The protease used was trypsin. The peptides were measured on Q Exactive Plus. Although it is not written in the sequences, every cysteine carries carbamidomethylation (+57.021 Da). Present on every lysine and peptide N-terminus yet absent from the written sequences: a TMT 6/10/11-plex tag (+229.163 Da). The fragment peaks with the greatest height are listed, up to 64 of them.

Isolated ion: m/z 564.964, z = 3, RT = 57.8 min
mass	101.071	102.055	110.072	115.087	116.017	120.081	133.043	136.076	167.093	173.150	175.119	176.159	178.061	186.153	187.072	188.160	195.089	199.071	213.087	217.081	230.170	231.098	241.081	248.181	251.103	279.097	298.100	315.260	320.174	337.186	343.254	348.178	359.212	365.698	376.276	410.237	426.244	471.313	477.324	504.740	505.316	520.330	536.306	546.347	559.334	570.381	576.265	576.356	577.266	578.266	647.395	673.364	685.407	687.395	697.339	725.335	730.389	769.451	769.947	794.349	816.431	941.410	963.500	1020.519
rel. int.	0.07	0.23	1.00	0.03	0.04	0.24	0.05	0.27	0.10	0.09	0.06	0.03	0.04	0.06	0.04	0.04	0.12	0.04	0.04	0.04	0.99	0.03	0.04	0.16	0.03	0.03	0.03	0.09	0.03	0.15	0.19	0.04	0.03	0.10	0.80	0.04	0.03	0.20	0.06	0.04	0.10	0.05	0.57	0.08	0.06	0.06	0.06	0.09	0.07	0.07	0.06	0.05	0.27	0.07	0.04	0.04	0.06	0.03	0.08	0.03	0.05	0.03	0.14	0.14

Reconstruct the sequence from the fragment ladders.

Precursor (3+) at m/z 564.964: neutral mass 1691.870 Da.

y ions in order from the C-terminus, measured from water plus a proton (19.018):
y1 376.276: +357.258 = K(+229.16)
y2 536.306: +160.030 = C(+57.02)
y3 673.364: +137.058 = H
y4 730.389: +57.025 = G
End of the y ladder to MH+: 962.49 = residues left unassigned

Stepping through the b ions from the N-terminus, beginning from a proton (1.007):
b1 343.254: +342.247 = L/I with the terminal +229.16
b2 471.313: +128.059 = Q
b3 570.381: +99.068 = V
b4 685.407: +115.026 = D
b6 963.500: +278.093 = maybe D + Y, or F + M, or M + M(+15.99); order not shown
b7 1020.519: +57.019 = G
Spacing between the final b ion and MH+ minus water: 654.35 = residues left unassigned

What the steps support is LQVD{278.093}GHCK; they leave the rest open. L is written for L/I.

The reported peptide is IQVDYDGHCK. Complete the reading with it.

Gap 278.093 -> YD (278.090)
Total: 1691.871 Da calculated, 1691.870 Da from the precursor.

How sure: high, 99%
Marked peaks: y1 = 376.276; y2 = 536.306; y3 = 673.364; y3(2+) = 337.186; y4 = 730.389; y4(2+) = 365.698; y6(2+) = 504.740; b1 = 343.254; b2 = 471.313; b3 = 570.381; b4 = 685.407; b6 = 963.500; b7 = 1020.519; a1 = 315.260; GH-CO internal = 167.093; GH internal = 195.089; DY-CO internal = 251.103; DY internal = 279.097; immonium Q = 101.071; immonium H = 110.072; immonium C(cam) = 133.043; immonium Y = 136.076; tag ion = 230.170